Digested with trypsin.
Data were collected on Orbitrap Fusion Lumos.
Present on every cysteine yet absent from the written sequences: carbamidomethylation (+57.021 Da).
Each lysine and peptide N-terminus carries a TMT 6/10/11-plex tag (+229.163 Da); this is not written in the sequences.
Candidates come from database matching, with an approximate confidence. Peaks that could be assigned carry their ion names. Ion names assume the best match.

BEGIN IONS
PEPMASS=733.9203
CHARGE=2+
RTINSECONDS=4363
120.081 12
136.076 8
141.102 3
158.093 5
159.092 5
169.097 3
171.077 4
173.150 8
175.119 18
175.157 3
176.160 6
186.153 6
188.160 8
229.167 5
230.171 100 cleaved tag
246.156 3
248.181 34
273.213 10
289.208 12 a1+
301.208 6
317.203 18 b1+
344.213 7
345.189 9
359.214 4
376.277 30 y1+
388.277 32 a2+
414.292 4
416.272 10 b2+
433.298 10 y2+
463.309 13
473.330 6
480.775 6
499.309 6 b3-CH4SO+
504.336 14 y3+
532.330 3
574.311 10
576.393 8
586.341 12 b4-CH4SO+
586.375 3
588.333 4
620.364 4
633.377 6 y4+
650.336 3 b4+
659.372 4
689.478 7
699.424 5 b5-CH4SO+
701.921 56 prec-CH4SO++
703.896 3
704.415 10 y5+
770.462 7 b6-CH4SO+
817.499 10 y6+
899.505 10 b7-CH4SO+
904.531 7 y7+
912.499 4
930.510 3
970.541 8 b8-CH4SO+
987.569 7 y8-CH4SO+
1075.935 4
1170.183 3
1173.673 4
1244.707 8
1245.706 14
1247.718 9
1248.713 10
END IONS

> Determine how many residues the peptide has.
Length: 10 residues.

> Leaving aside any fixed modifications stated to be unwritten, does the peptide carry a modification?
Yes, this peptide has oxidation on M3.

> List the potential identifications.
SVM(ox)SLAEAGK
Assignment confidence: 0.99

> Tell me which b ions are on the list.
b1, b2 and b4.

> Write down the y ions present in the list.
y1, y2, y3, y4, y5, y6 and y7.